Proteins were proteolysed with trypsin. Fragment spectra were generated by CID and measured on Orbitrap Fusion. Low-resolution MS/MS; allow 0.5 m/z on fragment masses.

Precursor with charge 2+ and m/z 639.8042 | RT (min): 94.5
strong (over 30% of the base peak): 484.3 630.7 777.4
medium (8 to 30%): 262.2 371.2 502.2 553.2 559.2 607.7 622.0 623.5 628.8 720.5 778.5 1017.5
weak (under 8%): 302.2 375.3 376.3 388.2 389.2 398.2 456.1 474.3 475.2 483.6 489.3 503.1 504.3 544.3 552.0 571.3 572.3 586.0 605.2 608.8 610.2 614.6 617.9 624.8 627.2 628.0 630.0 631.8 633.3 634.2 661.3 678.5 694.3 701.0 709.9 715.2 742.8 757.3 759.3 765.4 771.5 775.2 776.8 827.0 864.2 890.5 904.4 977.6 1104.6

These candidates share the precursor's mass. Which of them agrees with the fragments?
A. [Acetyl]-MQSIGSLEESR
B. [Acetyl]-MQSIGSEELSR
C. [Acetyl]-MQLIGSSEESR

B; [Acetyl]-MQSIGSEELSR.

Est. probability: 0.99
Labelled peaks:
y2: 262.2
b2: 302.2
b3-H2O: 371.2
y3: 375.3
b3: 389.2
a4: 474.3
b4-H2O: 484.3
y9 2+: 489.3
b4: 502.2
b4 M+1: 503.1
y4: 504.3
y10 2+: 553.2
b5: 559.2
parent-H2O 2+: 630.7
y5: 633.3
y5 M+1: 634.2
y6: 720.5
b7-H2O: 757.3
y7: 777.4
y7 M+1: 778.5
y8: 890.5
b8: 904.4
y9: 977.6
b9: 1017.5
b10: 1104.6